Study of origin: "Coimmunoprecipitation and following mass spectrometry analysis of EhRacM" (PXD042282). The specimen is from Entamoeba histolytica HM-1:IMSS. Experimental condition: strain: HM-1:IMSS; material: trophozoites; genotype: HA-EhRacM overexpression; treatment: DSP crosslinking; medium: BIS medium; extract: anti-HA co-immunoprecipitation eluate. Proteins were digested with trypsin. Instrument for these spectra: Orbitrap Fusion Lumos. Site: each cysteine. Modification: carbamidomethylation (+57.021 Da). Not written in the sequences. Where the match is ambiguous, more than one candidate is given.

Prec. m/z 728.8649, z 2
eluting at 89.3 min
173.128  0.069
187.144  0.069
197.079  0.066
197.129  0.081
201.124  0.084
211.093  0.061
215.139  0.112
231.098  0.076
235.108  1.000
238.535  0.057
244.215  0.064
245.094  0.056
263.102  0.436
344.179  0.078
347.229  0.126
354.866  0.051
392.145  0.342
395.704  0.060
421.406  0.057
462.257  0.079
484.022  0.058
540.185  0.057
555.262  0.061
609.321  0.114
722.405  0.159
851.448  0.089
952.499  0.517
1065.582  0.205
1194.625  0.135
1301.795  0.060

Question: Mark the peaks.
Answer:
| m/z | ion |
|---|---|
| 347.229 | y3 +SIK |
| 462.257 | y4 +D |
| 609.321 | y5 +F |
| 722.405 | y6 +L |
| 851.448 | y7 +E |
| 952.499 | y8 +T |
| 1065.582 | y9 +I |
| 1194.625 | y10 +E |
| 263.102 | b2 +DF |
| 392.145 | b3 +E |
| 245.094 | b2-H2O |
| 235.108 | a2 |
| 173.128 | internal SI-CO |
| 187.144 | internal IT-CO |
| 197.129 | internal IT-H2O |
| 201.124 | internal SI |
| 215.139 | internal IT |
| 231.098 | internal TE |
| 344.179 | internal EIT |

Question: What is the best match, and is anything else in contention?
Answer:
- DFEITELFDSIK, 0.99

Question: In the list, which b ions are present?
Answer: b2 and b3.

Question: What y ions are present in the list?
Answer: y3, y4, y5, y6, y7, y8, y9 and y10.